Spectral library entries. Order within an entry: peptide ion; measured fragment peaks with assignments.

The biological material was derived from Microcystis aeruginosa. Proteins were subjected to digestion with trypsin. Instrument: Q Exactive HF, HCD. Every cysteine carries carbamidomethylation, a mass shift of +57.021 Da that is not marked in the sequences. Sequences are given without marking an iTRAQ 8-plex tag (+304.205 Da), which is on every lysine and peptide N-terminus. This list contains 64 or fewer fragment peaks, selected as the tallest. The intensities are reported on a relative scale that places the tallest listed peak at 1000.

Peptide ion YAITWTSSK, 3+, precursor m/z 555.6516
101.071=30
102.055=39
129.066=79
129.102=28
130.065=665
132.081=130
136.076=39 <Y immonium>
139.087=54
141.093=90
143.081=29
143.100=147
145.100=61
145.110=127
147.077=33
147.109=113
149.116=54
159.092=1000 <W immonium>
159.103=39
161.092=45
161.110=44
163.111=29
170.060=30
171.076=62
173.128=28
187.086=75
188.110=34
201.183=348
203.184=149
205.190=81
215.139=28 <internal IT>
219.193=250
221.194=109
223.201=60
233.131=31
240.097=34
260.140=86 <internal TW-CO>
269.677=28 <y2++>
288.134=68 <internal TW>
305.209=134 <whole tag>
320.162=28
345.706=28
377.225=54
434.251=55
440.279=120 <a1>
451.315=325 <y1>
468.272=494 <b1>
505.289=102
511.315=81 <a2>
522.355=60
538.350=203 <y2>
539.308=609 <b2>
618.374=91
624.396=74 <a3>
625.380=241 <y3>
652.394=253 <b3>
689.411=55
709.424=40
726.428=140 <y4>
735.429=233 <b4-H2O>
753.441=147 <b4>
758.431=91
776.438=52
893.499=40
912.505=30 <y5>
ID confidence: 0.99

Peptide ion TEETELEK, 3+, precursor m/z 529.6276
101.071=102
102.055=872 <E immonium>
129.102=89
130.050=95
136.076=213
139.086=129
141.093=192
141.102=94
143.100=335
145.100=212
145.109=224
147.109=326
149.116=104
153.108=86
158.092=168
160.088=89
161.111=111
163.111=125
167.081=94
175.119=403
195.076=120
197.128=100
201.183=971
203.102=84
203.183=433
205.190=204
213.087=215
215.139=186
219.193=698
221.194=252
223.201=118
231.098=166
296.655=106
305.208=232 <whole tag>
338.182=892
344.163=91
362.230=134
376.245=132
388.246=255
406.256=250 <b1>
418.292=160
451.314=1000 <y1>
507.297=106
535.299=461 <b2>
538.348=115
552.363=169
562.346=219 <y2-H2O>
580.357=451 <y2>
636.347=90 <a3>
651.430=85
664.341=456 <b3>
693.440=184 <y3>
697.343=86
719.383=104
720.386=134
721.375=87
747.376=365 <b4-H2O>
753.362=242
754.376=117
765.390=172 <b4>
866.436=128 <a5>
876.415=129 <b5-H2O>
894.434=411 <b5>
915.465=82
ID confidence: 0.99

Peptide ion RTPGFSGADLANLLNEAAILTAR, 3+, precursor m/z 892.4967
110.071=177
136.076=184
141.092=41
141.102=40
143.100=39
145.109=39
147.108=160
159.091=112
160.087=39
161.110=36
163.097=59
163.110=62
166.101=47
175.119=164 <y1>
183.113=45
186.150=41
201.183=261
203.183=68
219.192=137
221.194=64
244.094=54 <internal NE>
254.148=37
255.087=41
259.094=38
305.209=53 <whole tag>
347.200=41 <y3>
386.161=34
404.278=40
410.235=52
418.295=43
445.254=41
451.315=42
461.307=45 <b1>
504.281=65 <b7++>
540.292=49
555.357=52 <y5-H2O>
559.644=38
597.312=1000 <b9++>
609.325=37
639.862=45
644.408=53 <y6>
653.849=239 <b10++>
654.356=264 <b10++ M+1>
655.350=40
689.373=206 <b11++>
704.403=46
715.448=79 <y7>
737.885=44 <b12-NH3++>
746.394=216 <b12++>
746.892=293 <b12++ M+1>
765.438=69
802.928=53 <b13++>
803.427=64 <b13++ M+1>
845.487=43 <b5-H2O>
933.519=41 <b6-NH3>
936.423=42
958.533=278 <y9>
1019.150=39
1071.611=146 <y10>
1072.599=159
1193.606=64 <b9>
1369.744=57
1385.810=39
1498.796=42
ID confidence: 0.99

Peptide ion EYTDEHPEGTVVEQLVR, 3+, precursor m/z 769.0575
101.071=23 <Q immonium>
102.055=58 <E immonium>
110.071=1000 <H immonium>
136.076=54 <Y immonium>
141.093=36
143.100=49
145.100=33
145.109=43
147.109=48
158.092=28 <y1-NH3>
160.087=29
161.110=31
163.098=26
163.111=25
175.119=196 <y1>
199.107=170 <internal PE-CO>
201.183=109
203.183=51
219.193=63
221.103=89
221.194=28
227.102=130 <internal PE>
235.119=40 <internal HP>
239.114=28 <internal EH-CO>
249.098=107 <internal EH-H2O>
267.108=134 <internal EH>
274.187=28 <y2>
284.123=78 <internal PEG>
305.209=32
346.155=23
357.176=29 <internal VEQ>
367.161=61
385.171=38 <internal PEGT>
387.270=24 <y3>
406.256=22 <a1>
434.252=251 <b1>
456.246=24 <internal VVEQ>
466.230=26
484.242=23 <internal PEGTV>
515.329=91 <y4>
526.252=34
540.249=63 <b6++>
569.320=35 <a2>
597.315=92 <b2>
613.840=39 <y11++>
644.372=66 <y5>
698.363=36 <b3>
723.325=45 <b10-H2O++>
743.440=119 <y6>
795.377=27 <b4-H2O>
813.389=326 <b4>
842.509=72 <y7>
914.434=74 <a5>
942.431=292 <b5>
943.415=103
944.436=27
1000.576=223 <y9>
1051.496=53 <a6>
1079.490=61 <b6>
1111.609=24 <y10-H2O>
1129.619=113 <y10>
1208.665=22 <y11-H2O>
1209.663=29 <y11-H2O M+1>
1226.673=347 <y11>
ID confidence: 0.99

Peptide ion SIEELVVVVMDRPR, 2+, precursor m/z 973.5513
136.076=295
139.086=180
141.093=284
141.103=151
143.100=323
145.100=308
145.109=201
147.109=345
149.116=150
152.107=156
157.097=84
158.092=142 <y1-NH3>
159.104=173
161.110=186
163.110=267
175.119=919 <y1>
183.149=74
201.183=960
203.183=499
205.189=256
211.144=92
219.194=692
221.194=312
223.200=86
254.161=173 <y2-H2O>
270.107=189
272.172=534 <y2>
305.208=226 <whole tag>
323.220=437
362.228=76
374.231=356
392.239=469 <b1>
411.247=162 <y3-NH3>
418.294=180
420.236=1000
428.273=721 <y3>
451.315=201
477.261=170 <y8-H2O++>
505.322=145 <b2>
528.335=190
548.369=169
562.345=157
590.346=159
634.371=265 <b3>
673.384=81
691.392=196
703.900=76
747.956=83
763.412=385 <b4>
782.975=165
818.489=144
864.457=78
872.440=150
876.491=309 <b5>
895.500=150
942.580=74
944.035=193
953.047=87
965.040=348 <parent-NH3++>
1074.619=182 <b7>
1113.521=145
1173.686=80 <b8>
1624.872=102
1641.874=85
ID confidence: 0.99